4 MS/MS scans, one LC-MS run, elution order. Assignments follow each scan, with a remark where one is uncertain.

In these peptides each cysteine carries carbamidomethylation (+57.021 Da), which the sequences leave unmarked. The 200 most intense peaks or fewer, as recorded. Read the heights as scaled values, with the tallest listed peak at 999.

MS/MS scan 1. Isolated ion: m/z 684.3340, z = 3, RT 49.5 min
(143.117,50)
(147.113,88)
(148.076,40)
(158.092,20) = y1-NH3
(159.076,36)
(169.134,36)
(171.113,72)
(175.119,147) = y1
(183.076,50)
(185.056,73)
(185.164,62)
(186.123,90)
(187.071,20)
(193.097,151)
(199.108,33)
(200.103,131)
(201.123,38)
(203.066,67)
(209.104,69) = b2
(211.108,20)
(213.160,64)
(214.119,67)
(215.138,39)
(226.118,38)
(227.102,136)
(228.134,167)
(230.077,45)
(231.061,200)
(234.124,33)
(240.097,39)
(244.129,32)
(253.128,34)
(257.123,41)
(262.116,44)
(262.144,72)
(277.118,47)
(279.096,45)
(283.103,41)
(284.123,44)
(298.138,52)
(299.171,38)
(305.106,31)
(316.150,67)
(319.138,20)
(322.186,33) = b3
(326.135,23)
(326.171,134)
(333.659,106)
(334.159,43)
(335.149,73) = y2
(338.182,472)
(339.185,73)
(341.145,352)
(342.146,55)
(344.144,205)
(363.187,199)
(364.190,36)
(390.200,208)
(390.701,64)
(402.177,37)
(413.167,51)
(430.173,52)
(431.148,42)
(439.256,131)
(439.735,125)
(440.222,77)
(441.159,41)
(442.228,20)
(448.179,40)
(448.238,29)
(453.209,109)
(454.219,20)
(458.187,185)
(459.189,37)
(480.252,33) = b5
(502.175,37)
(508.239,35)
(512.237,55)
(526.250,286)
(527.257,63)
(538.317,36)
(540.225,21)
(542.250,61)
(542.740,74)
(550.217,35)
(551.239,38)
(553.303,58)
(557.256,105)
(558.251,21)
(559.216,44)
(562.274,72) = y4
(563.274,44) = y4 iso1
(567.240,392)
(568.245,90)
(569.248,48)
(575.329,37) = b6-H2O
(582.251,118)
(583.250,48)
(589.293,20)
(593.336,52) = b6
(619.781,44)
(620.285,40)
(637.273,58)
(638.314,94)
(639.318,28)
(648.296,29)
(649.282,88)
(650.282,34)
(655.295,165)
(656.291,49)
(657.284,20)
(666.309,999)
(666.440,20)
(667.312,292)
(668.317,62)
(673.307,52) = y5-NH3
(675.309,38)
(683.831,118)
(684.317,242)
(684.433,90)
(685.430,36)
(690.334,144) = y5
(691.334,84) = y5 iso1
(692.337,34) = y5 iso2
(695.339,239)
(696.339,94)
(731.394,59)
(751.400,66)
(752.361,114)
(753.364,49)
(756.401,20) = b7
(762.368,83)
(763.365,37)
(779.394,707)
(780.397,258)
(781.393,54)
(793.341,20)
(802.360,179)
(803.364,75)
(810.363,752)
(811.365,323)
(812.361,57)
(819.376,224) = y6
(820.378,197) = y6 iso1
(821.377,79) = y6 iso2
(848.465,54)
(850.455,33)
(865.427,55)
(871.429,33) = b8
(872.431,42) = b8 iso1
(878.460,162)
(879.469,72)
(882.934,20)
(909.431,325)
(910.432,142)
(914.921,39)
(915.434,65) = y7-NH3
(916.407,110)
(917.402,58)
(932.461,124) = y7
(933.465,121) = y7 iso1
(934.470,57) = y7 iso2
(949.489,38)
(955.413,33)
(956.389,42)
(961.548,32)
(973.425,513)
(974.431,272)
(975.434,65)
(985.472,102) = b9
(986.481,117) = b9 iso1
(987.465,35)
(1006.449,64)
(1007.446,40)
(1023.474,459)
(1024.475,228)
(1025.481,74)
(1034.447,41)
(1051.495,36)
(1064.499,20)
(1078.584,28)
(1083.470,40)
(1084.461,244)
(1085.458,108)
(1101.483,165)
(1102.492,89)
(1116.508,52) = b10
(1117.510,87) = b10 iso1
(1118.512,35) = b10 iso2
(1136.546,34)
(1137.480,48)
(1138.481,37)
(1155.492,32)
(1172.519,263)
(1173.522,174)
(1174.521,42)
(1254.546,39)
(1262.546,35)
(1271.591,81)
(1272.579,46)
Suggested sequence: AHLGTLYDNMLEQNLCR at M+3 (probable, 90%)
Mods: only the fixed ones | Elemental formula: C86H138N26O28S2 | Matched intensity: 11% | From protein: PCI domain-containing protein (PSYICH_LOCUS15263, A0A9P0DBS7) | Residues: 312-328 | Neutral mass: 2049.980 Da (M+3 peak)

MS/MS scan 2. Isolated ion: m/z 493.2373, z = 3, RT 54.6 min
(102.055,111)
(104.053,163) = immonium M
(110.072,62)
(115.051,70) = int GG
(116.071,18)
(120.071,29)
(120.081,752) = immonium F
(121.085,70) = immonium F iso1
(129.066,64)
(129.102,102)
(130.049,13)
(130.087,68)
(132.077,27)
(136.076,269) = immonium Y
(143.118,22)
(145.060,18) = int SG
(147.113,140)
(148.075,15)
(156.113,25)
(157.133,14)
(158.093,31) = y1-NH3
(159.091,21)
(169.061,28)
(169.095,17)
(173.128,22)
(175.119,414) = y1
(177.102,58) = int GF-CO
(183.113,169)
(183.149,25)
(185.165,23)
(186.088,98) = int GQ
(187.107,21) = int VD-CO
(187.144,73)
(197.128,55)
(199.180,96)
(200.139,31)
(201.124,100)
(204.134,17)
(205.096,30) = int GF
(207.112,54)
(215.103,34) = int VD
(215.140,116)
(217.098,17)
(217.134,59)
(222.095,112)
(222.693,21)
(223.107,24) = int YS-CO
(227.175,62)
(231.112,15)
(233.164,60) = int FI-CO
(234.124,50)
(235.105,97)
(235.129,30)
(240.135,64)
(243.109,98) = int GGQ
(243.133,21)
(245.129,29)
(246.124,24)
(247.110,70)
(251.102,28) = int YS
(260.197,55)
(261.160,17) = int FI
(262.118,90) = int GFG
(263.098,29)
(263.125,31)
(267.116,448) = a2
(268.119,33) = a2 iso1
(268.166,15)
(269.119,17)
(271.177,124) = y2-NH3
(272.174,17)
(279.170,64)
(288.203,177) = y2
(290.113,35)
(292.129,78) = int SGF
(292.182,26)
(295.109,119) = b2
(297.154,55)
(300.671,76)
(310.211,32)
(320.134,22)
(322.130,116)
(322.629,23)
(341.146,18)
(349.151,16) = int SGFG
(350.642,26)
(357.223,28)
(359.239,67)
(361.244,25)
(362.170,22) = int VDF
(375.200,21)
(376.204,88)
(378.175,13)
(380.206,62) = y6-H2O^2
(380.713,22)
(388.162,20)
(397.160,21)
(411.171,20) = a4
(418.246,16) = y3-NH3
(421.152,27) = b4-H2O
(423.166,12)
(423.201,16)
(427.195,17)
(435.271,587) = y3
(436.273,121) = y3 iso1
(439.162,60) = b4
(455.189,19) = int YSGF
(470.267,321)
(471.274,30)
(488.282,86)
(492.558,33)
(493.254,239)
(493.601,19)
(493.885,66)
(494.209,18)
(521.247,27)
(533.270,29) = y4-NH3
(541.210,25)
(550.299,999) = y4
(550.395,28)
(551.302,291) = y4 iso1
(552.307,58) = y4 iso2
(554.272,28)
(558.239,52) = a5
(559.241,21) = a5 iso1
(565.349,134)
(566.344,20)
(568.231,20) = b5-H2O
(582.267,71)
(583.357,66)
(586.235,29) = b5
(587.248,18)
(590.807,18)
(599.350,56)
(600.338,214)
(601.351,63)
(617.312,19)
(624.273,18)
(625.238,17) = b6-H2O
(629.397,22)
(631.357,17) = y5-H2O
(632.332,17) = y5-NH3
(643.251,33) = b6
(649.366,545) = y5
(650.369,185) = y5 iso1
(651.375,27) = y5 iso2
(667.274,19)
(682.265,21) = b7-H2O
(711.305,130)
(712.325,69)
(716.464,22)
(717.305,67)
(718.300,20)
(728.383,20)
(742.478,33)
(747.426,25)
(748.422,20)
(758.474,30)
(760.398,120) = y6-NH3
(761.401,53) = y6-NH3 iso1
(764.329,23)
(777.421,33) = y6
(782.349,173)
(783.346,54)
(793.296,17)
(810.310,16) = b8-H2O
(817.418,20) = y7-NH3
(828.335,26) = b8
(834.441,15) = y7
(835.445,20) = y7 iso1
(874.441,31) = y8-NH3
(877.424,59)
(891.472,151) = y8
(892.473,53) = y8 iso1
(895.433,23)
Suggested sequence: MYSGFGGQVDFIR at M+1 (secure, 99%)
Mods: none | Elemental formula: C67H97N17O19S | Matched intensity: 56% | From protein: Acetyl-CoA hydrolase (PSYICH_LOCUS1176, A0A9P0CIF1) | Residues: 369-381 | Neutral mass: 1476.690 Da (M+1 peak)

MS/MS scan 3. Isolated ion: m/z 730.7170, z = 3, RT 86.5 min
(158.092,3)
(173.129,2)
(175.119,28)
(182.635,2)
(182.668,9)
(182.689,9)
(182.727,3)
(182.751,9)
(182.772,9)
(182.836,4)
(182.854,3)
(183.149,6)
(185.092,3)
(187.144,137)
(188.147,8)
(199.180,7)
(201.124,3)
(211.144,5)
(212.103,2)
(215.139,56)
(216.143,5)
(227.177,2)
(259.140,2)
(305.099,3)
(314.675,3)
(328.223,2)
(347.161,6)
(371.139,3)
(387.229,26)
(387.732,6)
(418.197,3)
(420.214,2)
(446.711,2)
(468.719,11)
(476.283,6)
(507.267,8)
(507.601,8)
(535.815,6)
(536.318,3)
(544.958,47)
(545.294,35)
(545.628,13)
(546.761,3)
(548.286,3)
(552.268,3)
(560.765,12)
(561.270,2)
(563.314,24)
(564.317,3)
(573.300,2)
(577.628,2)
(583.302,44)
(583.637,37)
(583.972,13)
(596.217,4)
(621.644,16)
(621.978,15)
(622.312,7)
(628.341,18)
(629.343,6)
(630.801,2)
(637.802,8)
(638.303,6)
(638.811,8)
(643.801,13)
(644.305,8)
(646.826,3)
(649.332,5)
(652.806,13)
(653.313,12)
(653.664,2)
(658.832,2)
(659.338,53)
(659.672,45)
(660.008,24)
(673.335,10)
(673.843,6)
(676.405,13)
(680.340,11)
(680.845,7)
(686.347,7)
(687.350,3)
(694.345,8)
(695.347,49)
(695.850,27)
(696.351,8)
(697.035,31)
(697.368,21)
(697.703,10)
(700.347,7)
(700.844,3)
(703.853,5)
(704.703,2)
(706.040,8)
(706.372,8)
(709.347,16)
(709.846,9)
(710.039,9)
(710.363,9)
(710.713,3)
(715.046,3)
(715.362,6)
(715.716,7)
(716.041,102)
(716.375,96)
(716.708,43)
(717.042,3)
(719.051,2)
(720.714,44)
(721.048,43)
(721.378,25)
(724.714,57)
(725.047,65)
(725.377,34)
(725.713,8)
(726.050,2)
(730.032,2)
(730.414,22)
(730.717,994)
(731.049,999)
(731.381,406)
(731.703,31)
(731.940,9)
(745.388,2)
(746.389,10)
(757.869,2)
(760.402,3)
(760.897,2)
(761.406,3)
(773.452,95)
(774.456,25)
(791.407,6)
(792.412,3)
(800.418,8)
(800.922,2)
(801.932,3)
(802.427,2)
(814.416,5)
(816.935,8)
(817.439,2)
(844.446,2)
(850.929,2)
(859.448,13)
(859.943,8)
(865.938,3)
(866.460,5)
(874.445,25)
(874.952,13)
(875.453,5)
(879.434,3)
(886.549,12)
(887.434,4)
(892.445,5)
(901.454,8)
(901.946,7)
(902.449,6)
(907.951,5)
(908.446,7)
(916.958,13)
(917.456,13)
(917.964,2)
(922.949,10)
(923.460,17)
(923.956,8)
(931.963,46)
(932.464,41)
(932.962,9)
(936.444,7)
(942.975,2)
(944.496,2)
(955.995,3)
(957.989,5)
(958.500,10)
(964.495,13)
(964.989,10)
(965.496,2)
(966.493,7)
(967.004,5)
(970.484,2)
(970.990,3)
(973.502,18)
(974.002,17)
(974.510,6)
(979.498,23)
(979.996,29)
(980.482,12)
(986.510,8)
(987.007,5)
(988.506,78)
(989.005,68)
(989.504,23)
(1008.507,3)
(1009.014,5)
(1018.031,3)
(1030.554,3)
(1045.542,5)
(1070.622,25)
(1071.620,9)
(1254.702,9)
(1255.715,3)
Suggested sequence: unidentified
Neutral mass: 2189.129 Da

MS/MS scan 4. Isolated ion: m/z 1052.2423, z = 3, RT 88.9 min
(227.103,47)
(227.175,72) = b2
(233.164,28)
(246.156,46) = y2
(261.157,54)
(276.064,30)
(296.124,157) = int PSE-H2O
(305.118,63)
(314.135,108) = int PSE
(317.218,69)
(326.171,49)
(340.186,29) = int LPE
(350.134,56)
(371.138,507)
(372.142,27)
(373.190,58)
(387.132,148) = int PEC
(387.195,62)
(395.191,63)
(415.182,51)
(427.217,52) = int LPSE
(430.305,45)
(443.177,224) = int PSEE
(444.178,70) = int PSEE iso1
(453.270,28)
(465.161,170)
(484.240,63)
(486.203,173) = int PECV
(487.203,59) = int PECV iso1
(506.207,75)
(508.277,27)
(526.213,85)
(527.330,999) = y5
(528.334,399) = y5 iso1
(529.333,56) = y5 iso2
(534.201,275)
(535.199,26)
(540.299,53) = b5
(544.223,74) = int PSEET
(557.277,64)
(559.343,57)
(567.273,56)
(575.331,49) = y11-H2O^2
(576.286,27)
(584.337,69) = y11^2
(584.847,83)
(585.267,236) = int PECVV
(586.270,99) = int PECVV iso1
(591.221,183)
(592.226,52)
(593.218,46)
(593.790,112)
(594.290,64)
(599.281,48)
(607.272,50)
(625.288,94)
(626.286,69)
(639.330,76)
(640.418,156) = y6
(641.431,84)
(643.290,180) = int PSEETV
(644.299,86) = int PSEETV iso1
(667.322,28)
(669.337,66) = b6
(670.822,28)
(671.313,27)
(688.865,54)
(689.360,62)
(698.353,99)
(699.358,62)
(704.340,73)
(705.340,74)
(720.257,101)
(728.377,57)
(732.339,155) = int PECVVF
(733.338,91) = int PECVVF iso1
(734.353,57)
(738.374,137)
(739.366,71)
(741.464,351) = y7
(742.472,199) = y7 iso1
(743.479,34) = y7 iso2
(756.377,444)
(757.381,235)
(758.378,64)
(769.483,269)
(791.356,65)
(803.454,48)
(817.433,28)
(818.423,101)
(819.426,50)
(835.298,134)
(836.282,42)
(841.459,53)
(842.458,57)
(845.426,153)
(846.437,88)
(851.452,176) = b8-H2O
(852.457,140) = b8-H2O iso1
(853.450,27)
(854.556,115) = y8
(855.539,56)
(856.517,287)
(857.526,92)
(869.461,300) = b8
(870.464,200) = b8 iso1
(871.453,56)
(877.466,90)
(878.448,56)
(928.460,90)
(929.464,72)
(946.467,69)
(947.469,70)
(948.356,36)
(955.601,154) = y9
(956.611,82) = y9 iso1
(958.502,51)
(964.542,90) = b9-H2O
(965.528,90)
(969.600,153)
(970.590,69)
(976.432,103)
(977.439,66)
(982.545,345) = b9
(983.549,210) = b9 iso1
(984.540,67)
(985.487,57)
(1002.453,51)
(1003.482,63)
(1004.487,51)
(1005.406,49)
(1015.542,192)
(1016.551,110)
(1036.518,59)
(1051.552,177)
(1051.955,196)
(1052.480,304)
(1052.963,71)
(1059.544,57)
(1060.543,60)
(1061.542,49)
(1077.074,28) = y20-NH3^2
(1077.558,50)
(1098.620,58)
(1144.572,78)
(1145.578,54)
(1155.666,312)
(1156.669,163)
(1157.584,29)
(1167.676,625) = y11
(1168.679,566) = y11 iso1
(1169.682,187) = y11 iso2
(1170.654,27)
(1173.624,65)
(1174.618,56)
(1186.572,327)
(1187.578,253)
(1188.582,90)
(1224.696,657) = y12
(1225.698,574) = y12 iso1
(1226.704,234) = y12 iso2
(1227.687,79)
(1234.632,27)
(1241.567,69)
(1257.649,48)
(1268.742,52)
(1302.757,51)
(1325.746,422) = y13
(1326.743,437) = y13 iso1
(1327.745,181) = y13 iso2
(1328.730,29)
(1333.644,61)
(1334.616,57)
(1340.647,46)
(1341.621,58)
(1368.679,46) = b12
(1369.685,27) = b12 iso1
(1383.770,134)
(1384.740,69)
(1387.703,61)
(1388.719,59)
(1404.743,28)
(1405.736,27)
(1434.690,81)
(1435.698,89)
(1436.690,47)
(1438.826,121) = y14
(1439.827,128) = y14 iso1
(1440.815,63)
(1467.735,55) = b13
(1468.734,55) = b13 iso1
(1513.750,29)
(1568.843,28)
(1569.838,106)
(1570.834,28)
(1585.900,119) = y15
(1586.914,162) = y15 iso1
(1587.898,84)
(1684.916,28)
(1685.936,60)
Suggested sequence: LLPSEETVLPECVVFLTGPDTLTIPIAAR at M+3 (secure, 99%)
Mods: only the fixed ones | Elemental formula: C143H235N33O44S | Matched intensity: 47% | From protein: Phosphofurin acidic cluster sorting protein 2 (PSYICH_LOCUS1810, A0A9P0CKX9) | Residues: 410-438 | Neutral mass: 3153.705 Da (M+3 peak)

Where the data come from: The sample was sourced from Psylliodes chrysocephalus. Experimental condition: material: whole body, adult females (pool of 4). Proteins were subjected to digestion with trypsin. The peptide ions were fragmented by HCD; the mass spectrometer was Q Exactive.